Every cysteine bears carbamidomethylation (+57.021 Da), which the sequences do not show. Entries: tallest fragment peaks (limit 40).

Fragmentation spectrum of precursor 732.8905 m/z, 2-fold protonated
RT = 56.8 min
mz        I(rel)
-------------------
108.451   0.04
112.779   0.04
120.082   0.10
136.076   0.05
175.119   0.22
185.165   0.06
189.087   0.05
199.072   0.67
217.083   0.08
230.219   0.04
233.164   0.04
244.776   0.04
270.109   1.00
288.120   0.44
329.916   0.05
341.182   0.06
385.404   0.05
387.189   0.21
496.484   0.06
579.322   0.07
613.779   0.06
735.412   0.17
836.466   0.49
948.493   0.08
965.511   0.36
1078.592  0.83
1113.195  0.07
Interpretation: DTAVIETGVQYLR (confidence 99%)
Order taken from the database: D1-T2, G8-V9, Q10-L12
Identified fragments:
- 175.119: y1
- 579.322: y4
- 735.412: y6
- 836.466: y7
- 965.511: y8
- 1078.592: y9
- 217.083: b2
- 288.120: b3
- 387.189: b4
- 948.493: y8-NH3
- 199.072: b2-H2O
- 270.109: b3-H2O
- 189.087: a2
- 136.076: imm. Y

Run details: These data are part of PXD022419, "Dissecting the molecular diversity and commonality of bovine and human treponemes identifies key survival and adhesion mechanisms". The sample: material: cell pellet. Protein digestion was performed with trypsin. Run on Q Exactive.